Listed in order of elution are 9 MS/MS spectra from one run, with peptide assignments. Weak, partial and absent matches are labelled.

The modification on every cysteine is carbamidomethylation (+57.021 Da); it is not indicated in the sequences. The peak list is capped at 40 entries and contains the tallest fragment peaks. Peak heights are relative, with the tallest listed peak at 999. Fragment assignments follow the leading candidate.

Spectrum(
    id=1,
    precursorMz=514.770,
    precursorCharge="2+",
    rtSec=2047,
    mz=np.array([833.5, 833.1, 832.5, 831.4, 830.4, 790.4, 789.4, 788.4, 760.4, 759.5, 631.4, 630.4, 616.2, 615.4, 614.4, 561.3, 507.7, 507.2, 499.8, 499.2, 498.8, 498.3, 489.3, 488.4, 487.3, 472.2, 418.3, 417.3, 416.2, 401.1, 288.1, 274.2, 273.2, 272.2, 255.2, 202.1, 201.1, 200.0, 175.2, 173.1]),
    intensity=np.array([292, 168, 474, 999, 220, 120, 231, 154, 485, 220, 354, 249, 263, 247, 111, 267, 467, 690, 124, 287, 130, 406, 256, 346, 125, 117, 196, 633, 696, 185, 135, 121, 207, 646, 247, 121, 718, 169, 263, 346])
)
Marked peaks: nothing assigned
Possible sequences: unassigned

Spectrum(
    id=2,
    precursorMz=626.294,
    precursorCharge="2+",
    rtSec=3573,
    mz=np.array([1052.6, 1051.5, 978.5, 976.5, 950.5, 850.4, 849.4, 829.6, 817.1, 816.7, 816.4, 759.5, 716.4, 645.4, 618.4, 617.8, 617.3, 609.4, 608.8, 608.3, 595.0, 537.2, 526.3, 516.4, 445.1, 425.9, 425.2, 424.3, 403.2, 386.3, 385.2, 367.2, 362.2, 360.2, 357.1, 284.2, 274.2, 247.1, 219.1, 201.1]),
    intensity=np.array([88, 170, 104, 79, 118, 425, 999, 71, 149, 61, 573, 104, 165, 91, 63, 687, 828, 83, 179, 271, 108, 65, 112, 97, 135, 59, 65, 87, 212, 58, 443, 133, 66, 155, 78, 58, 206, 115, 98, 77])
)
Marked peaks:
  274.2 y2 +VR
  849.4 y7
  950.5 y8 +T
  1051.5 y9 +T
  526.3 y9++
  201.1 b2 +AE
  403.2 b4 +TT
  978.5 b9
  284.2 b3-H2O
  385.2 b4-H2O
  617.3 precursor-H2O++
  386.3 b4-H2O 13C
  850.4 y7 13C
  1052.6 y9 13C
Possible sequences:
1. AETTPDFTDVR | 60%

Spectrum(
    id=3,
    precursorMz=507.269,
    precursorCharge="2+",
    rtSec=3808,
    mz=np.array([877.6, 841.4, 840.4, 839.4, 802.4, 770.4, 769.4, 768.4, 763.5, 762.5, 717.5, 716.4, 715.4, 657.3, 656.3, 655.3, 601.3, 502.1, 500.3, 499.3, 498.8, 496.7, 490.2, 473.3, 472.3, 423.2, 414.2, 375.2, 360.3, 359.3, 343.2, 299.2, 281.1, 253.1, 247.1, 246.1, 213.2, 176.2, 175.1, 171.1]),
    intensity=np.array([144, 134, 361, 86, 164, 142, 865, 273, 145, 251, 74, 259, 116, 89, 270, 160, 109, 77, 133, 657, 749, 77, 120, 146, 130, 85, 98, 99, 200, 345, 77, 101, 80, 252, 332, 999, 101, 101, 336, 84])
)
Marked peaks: nothing assigned
Possible sequences: unknown

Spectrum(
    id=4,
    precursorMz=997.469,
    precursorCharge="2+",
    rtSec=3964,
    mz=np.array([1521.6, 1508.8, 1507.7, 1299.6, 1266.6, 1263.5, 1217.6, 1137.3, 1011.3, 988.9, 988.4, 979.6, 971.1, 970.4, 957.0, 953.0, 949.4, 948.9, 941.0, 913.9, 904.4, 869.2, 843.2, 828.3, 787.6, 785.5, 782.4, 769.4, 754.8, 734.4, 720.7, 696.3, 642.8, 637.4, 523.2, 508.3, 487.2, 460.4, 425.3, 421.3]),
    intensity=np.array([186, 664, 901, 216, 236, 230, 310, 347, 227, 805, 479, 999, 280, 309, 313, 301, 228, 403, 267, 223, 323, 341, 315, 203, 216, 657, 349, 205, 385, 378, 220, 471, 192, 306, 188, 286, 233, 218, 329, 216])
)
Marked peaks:
  696.3 y5
  1137.3 y9
  1266.6 y10 +E
  1507.7 y13 +PGS
  754.8 y13++
  869.2 y16++ +GAT
  904.4 y17++ +A
  487.2 b6
  988.9 precursor-H2O++
  1508.8 y13 13C
Possible sequences:
1. SVAGATPGSEQDVVEYTQR | 75%

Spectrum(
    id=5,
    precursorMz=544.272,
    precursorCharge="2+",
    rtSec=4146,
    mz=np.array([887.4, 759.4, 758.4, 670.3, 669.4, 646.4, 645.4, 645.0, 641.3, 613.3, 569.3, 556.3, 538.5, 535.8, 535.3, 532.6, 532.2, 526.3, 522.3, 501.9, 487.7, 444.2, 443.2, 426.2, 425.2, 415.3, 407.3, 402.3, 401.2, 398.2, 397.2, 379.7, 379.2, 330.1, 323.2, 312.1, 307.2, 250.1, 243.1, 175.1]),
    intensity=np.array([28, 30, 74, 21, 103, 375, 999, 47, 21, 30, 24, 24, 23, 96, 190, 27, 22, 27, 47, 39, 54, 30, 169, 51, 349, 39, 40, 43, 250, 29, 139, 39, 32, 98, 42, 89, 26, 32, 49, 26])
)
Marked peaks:
  175.1 y1 +R
  401.2 y3 +PE
  645.4 y5 +PF
  323.2 y5++
  758.4 y6 +L
  379.7 y6++
  887.4 y7 +E
  330.1 b3 +EAE
  443.2 b4 +L
  312.1 b3-H2O
  425.2 b4-H2O
  522.3 b5-H2O
  669.4 b6-H2O
  415.3 a4
  535.3 precursor-H2O++
  402.3 y3 13C
  426.2 b4-H2O 13C
  646.4 y5 13C
  670.3 b6-H2O 13C
  759.4 y6 13C
Possible sequences:
1. EAELPFPER | 90%
Bonds covered: 5 of 8
Residues the ladder does not order: E1-A2, P5-F6, P7-E8

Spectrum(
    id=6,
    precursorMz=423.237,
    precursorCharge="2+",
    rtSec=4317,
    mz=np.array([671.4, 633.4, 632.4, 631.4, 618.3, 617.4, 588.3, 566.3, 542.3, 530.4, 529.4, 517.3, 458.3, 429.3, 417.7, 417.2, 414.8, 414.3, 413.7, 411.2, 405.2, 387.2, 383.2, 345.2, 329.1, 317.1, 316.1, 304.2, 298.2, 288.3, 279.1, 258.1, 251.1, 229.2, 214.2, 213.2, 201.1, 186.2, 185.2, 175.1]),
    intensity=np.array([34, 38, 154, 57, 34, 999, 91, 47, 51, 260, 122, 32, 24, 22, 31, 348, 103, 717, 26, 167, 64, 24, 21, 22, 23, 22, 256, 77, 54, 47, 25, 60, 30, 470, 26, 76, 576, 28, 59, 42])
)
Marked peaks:
  175.1 y1 +R
  304.2 y2 +E
  417.2 y3 +L
  530.4 y4 +I
  617.4 y5 +S
  229.2 b2 +DL
  316.1 b3 +S
  429.3 b4 +I
  542.3 b5 +L
  671.4 b6 +E
  298.2 b3-H2O
  411.2 b4-H2O
  201.1 a2
  288.3 a3
  414.3 precursor-H2O++
  618.3 y5 13C
Possible sequences:
1. DLSILER | 75%

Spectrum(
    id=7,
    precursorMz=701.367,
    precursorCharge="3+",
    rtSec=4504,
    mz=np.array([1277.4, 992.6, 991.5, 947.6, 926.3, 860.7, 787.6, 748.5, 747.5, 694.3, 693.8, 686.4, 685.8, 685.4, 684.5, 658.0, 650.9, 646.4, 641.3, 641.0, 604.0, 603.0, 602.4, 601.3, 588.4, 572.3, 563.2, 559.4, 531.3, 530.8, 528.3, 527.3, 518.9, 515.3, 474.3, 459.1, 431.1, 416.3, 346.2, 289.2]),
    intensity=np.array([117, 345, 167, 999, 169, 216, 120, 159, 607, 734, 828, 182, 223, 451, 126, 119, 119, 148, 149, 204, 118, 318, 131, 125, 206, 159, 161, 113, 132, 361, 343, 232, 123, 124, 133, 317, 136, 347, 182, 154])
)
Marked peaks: nothing assigned
Possible sequences: unidentified

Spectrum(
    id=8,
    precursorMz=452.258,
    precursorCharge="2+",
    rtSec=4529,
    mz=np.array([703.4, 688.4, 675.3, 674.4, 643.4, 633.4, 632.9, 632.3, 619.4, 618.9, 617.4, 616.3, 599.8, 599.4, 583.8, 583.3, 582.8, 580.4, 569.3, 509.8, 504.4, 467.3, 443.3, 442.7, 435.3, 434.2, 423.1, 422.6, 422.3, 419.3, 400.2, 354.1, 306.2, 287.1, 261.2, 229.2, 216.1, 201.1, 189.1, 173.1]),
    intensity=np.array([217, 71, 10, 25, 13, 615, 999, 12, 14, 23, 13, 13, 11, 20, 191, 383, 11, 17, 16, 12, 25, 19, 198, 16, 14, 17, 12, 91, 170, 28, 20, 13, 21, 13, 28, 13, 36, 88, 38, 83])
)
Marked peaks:
  261.2 y3 +GGK
  703.4 y7
  201.1 b2 +SL
  173.1 a2
  443.3 precursor-H2O++
Possible sequences:
1. SLSELLGGK | 15%
2. LSESLLNK | 10%

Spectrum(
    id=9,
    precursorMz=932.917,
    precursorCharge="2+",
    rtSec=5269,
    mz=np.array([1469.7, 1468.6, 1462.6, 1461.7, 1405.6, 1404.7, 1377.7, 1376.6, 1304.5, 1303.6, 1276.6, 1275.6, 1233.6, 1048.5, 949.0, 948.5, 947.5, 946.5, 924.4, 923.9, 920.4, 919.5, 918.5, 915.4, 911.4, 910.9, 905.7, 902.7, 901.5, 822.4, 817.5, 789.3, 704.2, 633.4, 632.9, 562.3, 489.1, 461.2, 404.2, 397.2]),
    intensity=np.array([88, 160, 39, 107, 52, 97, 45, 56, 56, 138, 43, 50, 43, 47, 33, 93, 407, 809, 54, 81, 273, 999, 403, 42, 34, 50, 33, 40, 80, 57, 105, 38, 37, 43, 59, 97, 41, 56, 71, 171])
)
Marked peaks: nothing assigned
Possible sequences: unidentified

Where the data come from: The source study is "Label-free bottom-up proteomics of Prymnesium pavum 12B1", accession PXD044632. The biological material was derived from Prymnesium parvum. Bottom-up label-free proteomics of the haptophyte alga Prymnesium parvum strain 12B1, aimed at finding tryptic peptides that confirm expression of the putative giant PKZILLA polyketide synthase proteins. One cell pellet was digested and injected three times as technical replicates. Conditions of this sample: strain: 12B1; material: lyophilized cell pellet; extract: tryptic peptides (urea/SDS lysate). The proteins underwent trypsin digestion. The peptide ions were fragmented by CID; the mass spectrometer was Orbitrap Fusion. The fragment scans are low resolution (about ±0.5 m/z).